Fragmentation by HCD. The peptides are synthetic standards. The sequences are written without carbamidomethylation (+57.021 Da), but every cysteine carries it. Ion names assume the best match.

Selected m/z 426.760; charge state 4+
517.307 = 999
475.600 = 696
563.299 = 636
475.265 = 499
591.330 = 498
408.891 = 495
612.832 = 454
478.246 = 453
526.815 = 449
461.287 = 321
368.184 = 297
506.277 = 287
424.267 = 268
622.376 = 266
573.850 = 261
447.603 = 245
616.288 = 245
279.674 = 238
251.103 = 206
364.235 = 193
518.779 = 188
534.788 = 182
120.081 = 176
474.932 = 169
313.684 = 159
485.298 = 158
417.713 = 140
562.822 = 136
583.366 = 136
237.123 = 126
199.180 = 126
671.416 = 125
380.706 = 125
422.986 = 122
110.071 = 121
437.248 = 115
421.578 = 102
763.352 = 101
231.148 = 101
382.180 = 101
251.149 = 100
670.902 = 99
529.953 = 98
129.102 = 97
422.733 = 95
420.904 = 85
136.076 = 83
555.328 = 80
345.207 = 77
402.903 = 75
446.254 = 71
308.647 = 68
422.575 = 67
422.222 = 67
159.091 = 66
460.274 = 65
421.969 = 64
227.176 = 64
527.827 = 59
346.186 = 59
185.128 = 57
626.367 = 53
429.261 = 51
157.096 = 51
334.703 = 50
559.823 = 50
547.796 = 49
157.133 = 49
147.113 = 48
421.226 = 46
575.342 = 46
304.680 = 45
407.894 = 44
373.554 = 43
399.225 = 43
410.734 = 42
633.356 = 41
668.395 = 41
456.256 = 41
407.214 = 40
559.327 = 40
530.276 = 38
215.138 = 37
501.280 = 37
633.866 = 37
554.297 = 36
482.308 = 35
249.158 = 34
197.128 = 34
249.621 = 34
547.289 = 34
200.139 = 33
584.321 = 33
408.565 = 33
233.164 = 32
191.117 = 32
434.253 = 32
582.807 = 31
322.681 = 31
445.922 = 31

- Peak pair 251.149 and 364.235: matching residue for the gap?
  A difference of 113.086 is observed; it matches leucine or isoleucine (L/I), residue mass 113.084.

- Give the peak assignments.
  immonium H at 110.071; immonium W at 159.091; b4^2 at 231.148; b2 at 251.149; b5^2 at 279.674; y8^3 at 345.207; b3 at 364.235; y7^2 at 424.267; y11^3 at 447.603; b4 at 461.287; y12^3 at 485.298; y8^2 at 517.307; y9^2 at 573.850; y10^2 at 622.376; y11^2 at 670.902

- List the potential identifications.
  HLLPPLWKRPPPPR
Estimated confidence: 99%
Next best: none in contention

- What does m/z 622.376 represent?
  The m/z 622.376 peak is y10^2, meaning the last 10 residues (PLWKRPPPPR), charge 2+.

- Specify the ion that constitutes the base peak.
  The m/z 517.307 peak is y8^2, meaning the last 8 residues (WKRPPPPR), charge 2+.

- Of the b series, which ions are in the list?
  b2, b3, b4 and b5.